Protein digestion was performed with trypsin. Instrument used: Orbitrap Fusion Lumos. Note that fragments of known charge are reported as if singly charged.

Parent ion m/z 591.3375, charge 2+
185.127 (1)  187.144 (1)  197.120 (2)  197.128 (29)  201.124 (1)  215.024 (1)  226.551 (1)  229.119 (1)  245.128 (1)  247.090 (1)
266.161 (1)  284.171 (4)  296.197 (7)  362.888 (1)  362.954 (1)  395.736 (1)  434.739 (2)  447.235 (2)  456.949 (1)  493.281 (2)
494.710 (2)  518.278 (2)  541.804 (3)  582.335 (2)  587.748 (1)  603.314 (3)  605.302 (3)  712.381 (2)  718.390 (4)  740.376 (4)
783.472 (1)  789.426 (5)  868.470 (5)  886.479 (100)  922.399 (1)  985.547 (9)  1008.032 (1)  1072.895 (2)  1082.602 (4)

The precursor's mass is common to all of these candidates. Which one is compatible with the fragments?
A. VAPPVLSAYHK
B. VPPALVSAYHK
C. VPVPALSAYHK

Choice C, VPVPALSAYHK. b and y ions matched to peaks: 7 for A, 9 for B and 13 for C.

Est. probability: 0.99
Annotation:
  886.479 y8+
  197.128 b2+
  985.547 y9+
  296.197 b3+
  789.426 y7+
  868.470 y8-H2O+
  718.390 y6+
  1082.602 y10+
  284.171 y2+
  603.314 PALSAY internal
  605.302 y5+
  541.804 y10++
  434.739 y8-H2O++
  493.281 y9++
  582.335 p-H2O++
  447.235 y3+
  518.278 y4+
  266.161 y2-H2O+
  201.124 LS internal
  185.127 AL internal